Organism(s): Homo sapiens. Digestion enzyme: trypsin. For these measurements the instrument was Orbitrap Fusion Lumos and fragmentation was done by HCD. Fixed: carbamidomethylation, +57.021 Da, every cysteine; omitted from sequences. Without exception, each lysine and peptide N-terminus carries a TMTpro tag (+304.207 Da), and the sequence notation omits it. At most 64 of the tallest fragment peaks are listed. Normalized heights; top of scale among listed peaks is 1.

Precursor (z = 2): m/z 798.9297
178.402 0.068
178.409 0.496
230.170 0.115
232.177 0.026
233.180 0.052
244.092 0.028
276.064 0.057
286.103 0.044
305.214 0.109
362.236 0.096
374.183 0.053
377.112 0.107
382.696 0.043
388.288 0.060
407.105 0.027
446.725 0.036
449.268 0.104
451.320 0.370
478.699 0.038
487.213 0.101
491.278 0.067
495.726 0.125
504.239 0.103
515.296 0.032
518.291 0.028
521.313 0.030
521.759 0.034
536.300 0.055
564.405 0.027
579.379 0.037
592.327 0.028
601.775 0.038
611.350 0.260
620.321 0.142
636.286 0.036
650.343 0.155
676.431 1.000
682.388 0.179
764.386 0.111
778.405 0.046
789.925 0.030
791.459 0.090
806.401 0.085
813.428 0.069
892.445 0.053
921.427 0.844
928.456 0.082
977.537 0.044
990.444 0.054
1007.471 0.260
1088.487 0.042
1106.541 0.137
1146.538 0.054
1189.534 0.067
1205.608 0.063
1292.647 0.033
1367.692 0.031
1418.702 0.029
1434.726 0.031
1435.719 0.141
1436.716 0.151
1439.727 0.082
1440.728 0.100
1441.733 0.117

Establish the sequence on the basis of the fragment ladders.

The precursor, m/z 798.9297 with charge state 2+, has neutral mass 1595.845 Da.

Stepping through the y ions from the C-terminus, beginning from water plus a proton (19.018):
y1 451.320: +432.302 = K(+304.21)
y2 579.379: +128.059 = Q
y3 676.431: +97.052 = P
y4 791.459: +115.028 = D
y5 977.537: +186.078 = W
Difference between MH+ and the last y ion: 619.32 = a gap that may be E + W, after taking off the terminal +304.21 (this step gives no order)

With a proton (1.007) as the starting point, the b ladder from the N-terminus reads:
b1 362.236: +361.229 = G with the terminal +304.21
b2 491.278: +129.042 = E
b3 620.321: +129.043 = E
b4 806.401: +186.080 = W
b5 921.427: +115.026 = D
b7 1146.538: +225.111 = a gap that may be P + Q (this step gives no order)
Delta mass, final b ion to full peptide (MH+ minus water): 432.30 = K(+304.21)

Match = GEEWDPQK, mass (calc.) = 1595.844 Da.

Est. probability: 99%
Peak annotations: {"intact tag": 305.21, "b1": 362.24, "y1": 451.32, "b2": 491.28, "y2": 579.38, "a3": 592.33, "b3": 620.32, "y3": 676.43, "a4": 778.41, "precursor-H2O++": 789.93, "y4": 791.46, "b4": 806.40, "b5": 921.43, "y5": 977.54, "b7": 1146.54}